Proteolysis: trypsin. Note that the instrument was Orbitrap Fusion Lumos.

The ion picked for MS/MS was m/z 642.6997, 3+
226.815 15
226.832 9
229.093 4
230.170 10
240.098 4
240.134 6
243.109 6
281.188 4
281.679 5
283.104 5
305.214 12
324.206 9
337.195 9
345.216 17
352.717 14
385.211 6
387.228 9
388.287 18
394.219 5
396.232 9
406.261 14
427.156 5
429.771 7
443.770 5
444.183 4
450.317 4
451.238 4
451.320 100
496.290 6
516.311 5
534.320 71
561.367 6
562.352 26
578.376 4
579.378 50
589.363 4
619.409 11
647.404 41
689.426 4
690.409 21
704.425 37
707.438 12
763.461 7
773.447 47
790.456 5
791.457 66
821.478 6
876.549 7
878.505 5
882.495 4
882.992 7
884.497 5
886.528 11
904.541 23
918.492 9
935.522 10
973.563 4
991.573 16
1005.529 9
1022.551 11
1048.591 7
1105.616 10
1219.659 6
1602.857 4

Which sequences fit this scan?
(tmtpro)-TQIGSLSGGNQQK(tmtpro)
ID confidence: 0.99

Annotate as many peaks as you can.
229.093 (int. GGN), 243.109 (int. NQ), 281.679 (y2-NH3^2), 305.214 (tag ion), 406.261 (b1), 451.320 (y1), 516.311 (b2-H2O), 534.320 (b2), 561.367 (y2-H2O), 562.352 (y2-NH3), 579.378 (y2), 619.409 (a3), 647.404 (b3), 689.426 (y3-H2O), 690.409 (y3-NH3), 704.425 (b4), 707.438 (y3), 763.461 (a5), 773.447 (b5-H2O), 791.457 (b5), 821.478 (y4), 876.549 (a6), 878.505 (y5), 886.528 (b6-H2O), 904.541 (b6), 918.492 (y6-NH3), 935.522 (y6), 973.563 (b7-H2O), 991.573 (b7), 1005.529 (y7-NH3), 1022.551 (y7), 1048.591 (b8), 1105.616 (b9), 1219.659 (b10)

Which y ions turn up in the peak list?
y1, y2, y3, y4, y5, y6 and y7.

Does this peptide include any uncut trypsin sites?
No missed cleavages.